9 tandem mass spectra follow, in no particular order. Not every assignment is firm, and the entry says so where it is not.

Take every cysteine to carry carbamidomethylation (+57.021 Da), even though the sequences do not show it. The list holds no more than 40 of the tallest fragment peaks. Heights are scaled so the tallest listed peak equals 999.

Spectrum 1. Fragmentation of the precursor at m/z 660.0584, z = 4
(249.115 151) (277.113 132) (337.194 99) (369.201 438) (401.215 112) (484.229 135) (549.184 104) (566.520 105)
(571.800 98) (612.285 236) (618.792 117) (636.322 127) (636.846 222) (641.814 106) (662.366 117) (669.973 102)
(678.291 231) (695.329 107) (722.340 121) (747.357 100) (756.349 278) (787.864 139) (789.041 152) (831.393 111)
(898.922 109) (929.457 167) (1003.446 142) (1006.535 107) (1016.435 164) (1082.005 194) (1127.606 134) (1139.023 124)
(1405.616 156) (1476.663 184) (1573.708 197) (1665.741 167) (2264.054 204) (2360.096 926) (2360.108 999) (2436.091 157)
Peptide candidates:
1. FEPTGVGHLETLHMAMSWQDHGR at M+1 | 90%
Monoisotopic mass: 2635.2060 Da | Share of listed intensity explained: 32% | Cleavages seen: 8 of 22 | Precursor neutral mass: 2636.204 Da (M+1 peak)
Identified fragments: b2 = 277.113 | y3 = 369.201 | y4 = 484.229 | y20 4+ = 566.520 | y5 = 612.285 | y11 2+ = 678.291 | y17 2+ = 1003.446 | y8 = 1016.435 | y21 = 2360.096

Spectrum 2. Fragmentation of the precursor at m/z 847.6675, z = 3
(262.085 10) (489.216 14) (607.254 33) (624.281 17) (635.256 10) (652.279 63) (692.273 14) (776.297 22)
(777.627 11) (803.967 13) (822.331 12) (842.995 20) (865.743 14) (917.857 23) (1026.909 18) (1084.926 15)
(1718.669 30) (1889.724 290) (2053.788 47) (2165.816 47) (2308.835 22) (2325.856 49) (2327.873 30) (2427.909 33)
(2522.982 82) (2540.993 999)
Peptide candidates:
1. LTCNYGN(deam)GGCQHTCDDTEQGPR | 35%
2. LTCNYGNGGCQHTCDDTEQ(deam)GPR | 10%
3. LTCNYGNGGCQ(deam)HTCDDTEQGPR | 10%
The site of the modification is ambiguous.
Precursor neutral mass: 2539.981 Da
Identified fragments for the leading candidate: b4 = 489.216 | a5 = 624.281 | b5-NH3 = 635.256 | b5 = 652.279 | b6-NH3 = 692.273 | y20 3+ = 776.297 | y17 = 1889.724 | y20-H2O = 2308.835 | y21 = 2427.909 | p = 2540.993

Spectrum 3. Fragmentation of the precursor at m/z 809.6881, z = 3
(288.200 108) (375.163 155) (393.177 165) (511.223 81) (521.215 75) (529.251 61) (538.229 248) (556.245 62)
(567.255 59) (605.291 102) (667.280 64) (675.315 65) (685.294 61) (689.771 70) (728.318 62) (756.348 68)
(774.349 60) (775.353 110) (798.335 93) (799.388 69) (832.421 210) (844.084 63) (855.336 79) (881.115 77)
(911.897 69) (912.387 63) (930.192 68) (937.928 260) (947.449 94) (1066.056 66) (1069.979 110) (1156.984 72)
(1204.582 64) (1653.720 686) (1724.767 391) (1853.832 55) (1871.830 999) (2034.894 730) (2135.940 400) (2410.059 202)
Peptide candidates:
1. GSFTYFAPSNEAWDNLDSDIR and a sodium ion in place of a proton (+21.982 Da), position not fixed by the fragments | 90%
Precursor neutral mass: 2426.042 Da
Identified fragments: y2 = 288.200 | b4-H2O = 375.163 | b4 = 393.177 | b5-H2O = 538.229 | b5 = 556.245 | y5 = 605.291 | b6-H2O = 685.294 | b7-H2O = 756.348 | b7 = 774.349 | y7 = 832.421 | y8 = 947.449 | y14 = 1653.720 | y15 = 1724.767 | y16-H2O = 1853.832 | y16 = 1871.830 | y17 = 2034.894 | y18 = 2135.940

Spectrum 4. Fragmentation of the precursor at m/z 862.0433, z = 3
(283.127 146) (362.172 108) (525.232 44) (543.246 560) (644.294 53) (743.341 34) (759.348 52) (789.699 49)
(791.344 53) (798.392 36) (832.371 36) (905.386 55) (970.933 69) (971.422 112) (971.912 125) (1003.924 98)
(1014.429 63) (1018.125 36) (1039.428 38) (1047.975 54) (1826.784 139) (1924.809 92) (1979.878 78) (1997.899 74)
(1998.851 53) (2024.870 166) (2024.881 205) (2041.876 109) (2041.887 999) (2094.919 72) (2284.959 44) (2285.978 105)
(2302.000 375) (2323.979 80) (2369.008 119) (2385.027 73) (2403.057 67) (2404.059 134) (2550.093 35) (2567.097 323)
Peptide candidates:
1. QIHMVHKPDDDTDMYNTPYTY | 90%
Monoisotopic mass: 2583.1046 Da | Share of listed intensity explained: 43% | Cleavages seen: 6 of 20 | Precursor neutral mass: 2583.108 Da
Identified fragments: y2 = 283.127 | int(TPY) = 362.172 | y4-H2O = 525.232 | y4 = 543.246 | y5 = 644.294 | b14 2+ = 832.371 | b15-NH3 2+ = 905.386 | b15 = 1826.784 | b17-NH3 = 2024.870 | b17 = 2041.876 | b19-NH3 = 2284.959 | b19-NH3 M+1 = 2285.978 | b19 = 2302.000 | b20-H2O = 2385.027 | b20 = 2403.057 | b20 M+1 = 2404.059

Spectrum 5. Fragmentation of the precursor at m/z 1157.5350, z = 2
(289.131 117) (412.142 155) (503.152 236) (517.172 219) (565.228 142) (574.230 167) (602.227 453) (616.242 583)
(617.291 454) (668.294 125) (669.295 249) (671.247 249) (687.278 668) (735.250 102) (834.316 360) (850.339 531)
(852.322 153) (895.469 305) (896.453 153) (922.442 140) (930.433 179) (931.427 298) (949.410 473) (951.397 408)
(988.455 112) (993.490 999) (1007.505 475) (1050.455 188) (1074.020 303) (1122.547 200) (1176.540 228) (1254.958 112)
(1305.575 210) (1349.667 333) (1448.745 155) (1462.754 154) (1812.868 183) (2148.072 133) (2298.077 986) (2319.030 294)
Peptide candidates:
1. (+26)-DGSCGVSYVVQEPGDYEVSIK | 35%
Precursor neutral mass: 2313.055 Da
Identified fragments: b5 = 503.152 | a6 = 574.230 | b6 = 602.227 | b7-H2O = 671.247 | b8-H2O = 834.316 | b8 = 852.322 | b9 = 951.397 | y9 = 1007.505 | b10 = 1050.455 | y13 = 1462.754

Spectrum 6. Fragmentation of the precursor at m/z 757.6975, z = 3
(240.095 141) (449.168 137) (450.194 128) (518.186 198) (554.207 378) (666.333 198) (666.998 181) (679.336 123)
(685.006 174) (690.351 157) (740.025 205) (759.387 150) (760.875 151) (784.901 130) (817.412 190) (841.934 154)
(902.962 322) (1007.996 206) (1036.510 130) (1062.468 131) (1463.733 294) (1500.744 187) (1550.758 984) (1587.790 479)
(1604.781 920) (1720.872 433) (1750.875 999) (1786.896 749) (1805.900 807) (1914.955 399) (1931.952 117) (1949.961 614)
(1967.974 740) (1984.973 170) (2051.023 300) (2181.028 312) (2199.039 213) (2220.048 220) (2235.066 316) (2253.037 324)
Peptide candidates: unassigned
Precursor neutral mass: 2270.071 Da

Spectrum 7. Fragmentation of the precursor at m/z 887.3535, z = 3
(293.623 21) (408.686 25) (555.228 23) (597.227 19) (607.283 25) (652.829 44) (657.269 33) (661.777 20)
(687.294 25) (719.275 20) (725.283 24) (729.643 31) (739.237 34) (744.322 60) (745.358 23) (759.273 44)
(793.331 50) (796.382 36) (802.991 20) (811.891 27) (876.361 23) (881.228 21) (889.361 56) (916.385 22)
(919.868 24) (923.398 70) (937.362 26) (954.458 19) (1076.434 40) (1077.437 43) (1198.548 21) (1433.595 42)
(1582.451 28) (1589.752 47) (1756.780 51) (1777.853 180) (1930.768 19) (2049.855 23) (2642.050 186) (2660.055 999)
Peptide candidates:
1. EQSEHNVCQDIDECTAGTHNCR | 90%
Monoisotopic mass: 2659.0446 Da | Share of listed intensity explained: 51% | Cleavages seen: 6 of 21 | Precursor neutral mass: 2659.039 Da
Identified fragments: b11-H2O 2+ = 661.777 | y5 = 687.294 | b12-H2O 2+ = 719.275 | b6 = 725.283 | y6 = 744.322 | y9 = 1076.434 | y9 M+1 = 1077.437 | y12 = 1433.595 | y17 = 2049.855 | p = 2660.055

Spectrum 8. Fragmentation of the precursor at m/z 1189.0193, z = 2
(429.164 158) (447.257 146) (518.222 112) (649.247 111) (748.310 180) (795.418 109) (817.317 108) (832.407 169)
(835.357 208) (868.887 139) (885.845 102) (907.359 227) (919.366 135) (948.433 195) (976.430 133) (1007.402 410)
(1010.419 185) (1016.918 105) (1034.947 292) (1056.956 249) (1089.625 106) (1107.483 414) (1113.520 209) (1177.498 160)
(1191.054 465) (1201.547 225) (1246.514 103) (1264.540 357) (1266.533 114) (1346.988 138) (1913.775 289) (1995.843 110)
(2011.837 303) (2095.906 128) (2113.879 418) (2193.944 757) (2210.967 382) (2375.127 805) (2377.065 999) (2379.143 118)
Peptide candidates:
1. GSETSHCFTGLSPDTDYGVTVF | 60%
Precursor neutral mass: 2376.024 Da
Identified fragments: int(PDTD) = 429.164 | b17-H2O 2+ = 919.366 | b9 = 1007.402 | b20 2+ = 1056.956 | y10 = 1113.520 | b11 = 1177.498 | b12-H2O = 1246.514 | b12 = 1264.540 | b19 = 2011.837 | b21-H2O = 2193.944 | p = 2377.065

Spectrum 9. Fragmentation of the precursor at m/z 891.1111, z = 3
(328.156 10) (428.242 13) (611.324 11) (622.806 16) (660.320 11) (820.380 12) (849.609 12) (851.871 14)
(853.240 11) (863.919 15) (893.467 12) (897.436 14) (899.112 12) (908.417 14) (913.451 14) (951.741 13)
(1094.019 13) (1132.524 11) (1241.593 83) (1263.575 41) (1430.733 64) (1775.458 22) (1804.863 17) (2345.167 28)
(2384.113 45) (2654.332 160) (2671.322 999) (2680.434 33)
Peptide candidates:
1. QAQVNLTVVDKPDPPAGTPCASDIR, carrying a sodium ion in place of a proton (+21.982 Da) at an undetermined site | 35%
Precursor neutral mass: 2670.311 Da
Identified fragments: b3 = 328.156 | y12 = 1241.593 | b13 = 1430.733 | b23 = 2384.113 | p = 2671.322

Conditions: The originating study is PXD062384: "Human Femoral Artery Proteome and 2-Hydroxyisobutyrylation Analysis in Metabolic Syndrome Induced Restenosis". Biological source: Homo sapiens. Digestion was done with trypsin. Data were collected on timsTOF Pro. Where isotope peaks gave a fragment's charge, it was converted to its singly charged m/z.